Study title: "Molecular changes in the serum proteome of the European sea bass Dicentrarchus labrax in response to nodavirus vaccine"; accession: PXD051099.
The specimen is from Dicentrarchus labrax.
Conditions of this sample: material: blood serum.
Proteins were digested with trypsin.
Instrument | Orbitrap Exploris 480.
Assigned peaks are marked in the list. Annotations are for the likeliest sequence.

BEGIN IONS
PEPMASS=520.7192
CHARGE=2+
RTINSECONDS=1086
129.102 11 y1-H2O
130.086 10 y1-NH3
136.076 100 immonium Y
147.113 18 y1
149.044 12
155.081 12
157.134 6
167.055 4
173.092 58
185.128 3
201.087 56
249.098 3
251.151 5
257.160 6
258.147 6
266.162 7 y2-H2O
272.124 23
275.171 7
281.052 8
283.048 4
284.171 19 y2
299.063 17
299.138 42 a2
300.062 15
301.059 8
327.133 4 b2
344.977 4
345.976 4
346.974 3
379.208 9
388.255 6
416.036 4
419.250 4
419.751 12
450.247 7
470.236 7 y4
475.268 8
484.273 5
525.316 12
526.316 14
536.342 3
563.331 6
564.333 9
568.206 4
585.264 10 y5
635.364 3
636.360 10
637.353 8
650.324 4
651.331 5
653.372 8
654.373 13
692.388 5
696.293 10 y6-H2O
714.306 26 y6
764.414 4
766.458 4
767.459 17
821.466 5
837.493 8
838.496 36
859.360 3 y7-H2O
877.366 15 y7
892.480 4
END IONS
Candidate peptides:
  YYEDADHK, 99%
Formula: C46H61N11O17
Precursor error: -0.8 ppm
Matched intensity: 36%
Protein: Alpha-2-macroglobulin (LOC127362165, A0A8P4G730)
Protein positions: 448-455
Taxon: Dicentrarchus labrax
Measured neutral mass: 1039.424 Da